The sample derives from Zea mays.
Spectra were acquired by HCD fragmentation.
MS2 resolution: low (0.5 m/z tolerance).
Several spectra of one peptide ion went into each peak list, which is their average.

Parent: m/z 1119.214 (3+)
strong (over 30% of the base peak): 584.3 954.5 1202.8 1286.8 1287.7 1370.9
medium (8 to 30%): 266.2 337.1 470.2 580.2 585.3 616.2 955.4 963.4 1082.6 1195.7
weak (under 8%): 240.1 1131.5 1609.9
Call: EGTQEAPAPAPAPVEEGDGAGNDLKPASDPLQVK
Estimated confidence: 60%
Could also be: something unlisted [40%]
Labelled peaks:
- y4-NH3, 470.2
- y5, 584.3
- y5 13C, 585.3
- b6, 616.2
- y9, 954.5
- y9 13C, 955.4
- y10, 1082.6
- y11, 1195.7
- y24^2+, 1202.8
- y26^2+, 1286.8
- y28^2+, 1370.9
- y16, 1609.9